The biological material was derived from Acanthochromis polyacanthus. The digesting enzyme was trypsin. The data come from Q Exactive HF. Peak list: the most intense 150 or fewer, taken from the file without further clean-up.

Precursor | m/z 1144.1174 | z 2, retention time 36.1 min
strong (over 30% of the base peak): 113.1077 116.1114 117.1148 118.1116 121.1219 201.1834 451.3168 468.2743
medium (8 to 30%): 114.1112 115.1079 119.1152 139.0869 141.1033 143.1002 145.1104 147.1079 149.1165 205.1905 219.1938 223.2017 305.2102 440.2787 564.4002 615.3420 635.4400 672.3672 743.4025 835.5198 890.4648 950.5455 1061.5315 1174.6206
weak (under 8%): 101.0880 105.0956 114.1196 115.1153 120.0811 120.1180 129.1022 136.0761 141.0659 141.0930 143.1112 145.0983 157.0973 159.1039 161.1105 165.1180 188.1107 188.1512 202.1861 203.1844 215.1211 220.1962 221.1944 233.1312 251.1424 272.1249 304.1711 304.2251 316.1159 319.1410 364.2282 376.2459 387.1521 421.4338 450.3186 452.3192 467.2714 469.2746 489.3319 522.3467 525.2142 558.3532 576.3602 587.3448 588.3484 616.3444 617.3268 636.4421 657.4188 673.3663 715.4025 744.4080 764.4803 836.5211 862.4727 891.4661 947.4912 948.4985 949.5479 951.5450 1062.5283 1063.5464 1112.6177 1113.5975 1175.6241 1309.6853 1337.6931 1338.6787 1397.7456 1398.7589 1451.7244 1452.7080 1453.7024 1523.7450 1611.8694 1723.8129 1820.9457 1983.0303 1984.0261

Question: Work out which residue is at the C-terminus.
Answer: K = lysine.

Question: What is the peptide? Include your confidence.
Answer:
- (+304.21)-YFGAFGNLYN(+0.98)AEAIK(+304.21): 99%

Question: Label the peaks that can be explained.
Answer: 451.3168 = y1 | 564.4002 = y2 | 635.4400 = y3 | 764.4803 = y4 | 835.5198 = y5 | 950.5455 = y6 | 1113.5975 = y7 | 1397.7456 = y10 | 468.2743 = b1 | 615.3420 = b2 | 672.3672 = b3 | 743.4025 = b4 | 890.4648 = b5 | 947.4912 = b6 | 1061.5315 = b7 | 1174.6206 = b8 | 1337.6931 = b9 | 1452.7080 = b10 | 1523.7450 = b11 | 1723.8129 = b13 | 440.2787 = a1 | 587.3448 = a2 | 715.4025 = a4 | 862.4727 = a5 | 1309.6853 = a9 | 272.1249 = int(AEA) | 316.1159 = int(N(+0.98)AE) | 319.1410 = int(FGN) | 387.1521 = int(N(+0.98)AEA) | 136.0761 = imm(Y) | 305.2102 = cleaved tag | 113.1077 = reporter ion | 114.1112 = reporter ion | 114.1196 = reporter ion | 115.1079 = reporter ion | 115.1153 = reporter ion | 116.1114 = reporter ion | 117.1148 = reporter ion | 118.1116 = reporter ion | 119.1152 = reporter ion | 120.1180 = reporter ion | 121.1219 = reporter ion | 452.3192 = y1+i | 469.2746 = b1+i | 588.3484 = a2+i | 616.3444 = b2+i | 636.4421 = y3+i | 673.3663 = b3+i | 744.4080 = b4+i | 836.5211 = y5+i | 891.4661 = b5+i | 948.4985 = b6+i | 951.5450 = y6+i | 1062.5283 = b7+i | 1175.6241 = b8+i | 1398.7589 = y10+i | 1453.7024 = b10+i